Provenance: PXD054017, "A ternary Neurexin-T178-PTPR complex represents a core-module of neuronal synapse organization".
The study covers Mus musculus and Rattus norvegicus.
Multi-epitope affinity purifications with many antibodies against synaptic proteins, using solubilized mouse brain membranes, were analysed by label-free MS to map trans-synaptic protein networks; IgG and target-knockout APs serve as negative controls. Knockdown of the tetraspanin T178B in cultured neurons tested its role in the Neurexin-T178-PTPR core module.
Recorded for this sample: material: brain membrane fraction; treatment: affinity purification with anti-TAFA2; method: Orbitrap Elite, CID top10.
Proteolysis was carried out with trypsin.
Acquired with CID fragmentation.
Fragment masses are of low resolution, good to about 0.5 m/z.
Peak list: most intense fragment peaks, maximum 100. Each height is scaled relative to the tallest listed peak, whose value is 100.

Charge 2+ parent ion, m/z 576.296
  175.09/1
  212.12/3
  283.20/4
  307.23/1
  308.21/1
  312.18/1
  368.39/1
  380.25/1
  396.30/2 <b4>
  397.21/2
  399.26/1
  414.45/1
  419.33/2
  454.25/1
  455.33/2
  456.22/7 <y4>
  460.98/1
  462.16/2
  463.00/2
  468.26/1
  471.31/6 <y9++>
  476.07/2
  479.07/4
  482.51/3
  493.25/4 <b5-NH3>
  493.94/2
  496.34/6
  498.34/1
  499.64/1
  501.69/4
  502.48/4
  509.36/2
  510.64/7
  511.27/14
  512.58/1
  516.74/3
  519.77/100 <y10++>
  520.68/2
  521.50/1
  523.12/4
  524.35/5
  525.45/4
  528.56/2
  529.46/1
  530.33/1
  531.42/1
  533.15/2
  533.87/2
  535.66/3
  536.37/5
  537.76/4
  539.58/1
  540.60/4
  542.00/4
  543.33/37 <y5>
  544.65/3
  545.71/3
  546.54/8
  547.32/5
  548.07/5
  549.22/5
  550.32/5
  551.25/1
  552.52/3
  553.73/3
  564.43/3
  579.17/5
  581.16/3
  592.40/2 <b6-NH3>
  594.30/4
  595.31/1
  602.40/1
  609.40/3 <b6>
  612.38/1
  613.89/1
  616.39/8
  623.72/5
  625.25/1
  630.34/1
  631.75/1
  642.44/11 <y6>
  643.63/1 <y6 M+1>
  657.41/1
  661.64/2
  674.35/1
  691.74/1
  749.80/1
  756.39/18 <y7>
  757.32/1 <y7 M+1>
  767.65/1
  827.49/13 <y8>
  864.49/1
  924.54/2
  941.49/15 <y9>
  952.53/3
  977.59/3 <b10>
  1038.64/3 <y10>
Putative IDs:
1. IPNANVSGSHR | 99%
Mods: none; Chemical formula: C47H78N18O16; Monoisotopic mass: 1150.5843 Da; Intensity explained: 51%; Bonds covered: 8 of 10; Observed mass: 1150.577 Da